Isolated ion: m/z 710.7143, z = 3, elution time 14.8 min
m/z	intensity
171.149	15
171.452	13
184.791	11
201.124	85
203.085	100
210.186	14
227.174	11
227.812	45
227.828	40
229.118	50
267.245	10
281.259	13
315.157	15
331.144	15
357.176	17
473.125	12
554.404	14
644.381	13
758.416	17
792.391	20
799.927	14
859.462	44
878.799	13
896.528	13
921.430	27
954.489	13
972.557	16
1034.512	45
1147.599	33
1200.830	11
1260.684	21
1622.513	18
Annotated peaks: 792.39 y7, 921.43 y8, 1034.51 y9, 1147.60 y10, 1260.68 y11, 859.46 y15++, 229.12 b2, 799.93 y14-H2O++, 201.12 a2, 227.17 internal-IL, 357.18 internal-IDQ
Peptide call: DILATIDQLLLEADTDKSR
Posterior probability: 90%
Alternatives: n/a
Calculated monoisotopic mass: 2129.1216 Da
Residues the ladder does not order: D1-I2, L3-A4, T5-Q8, A13-R19

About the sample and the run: The digestion used trypsin. Data were collected on Orbitrap Exploris 240.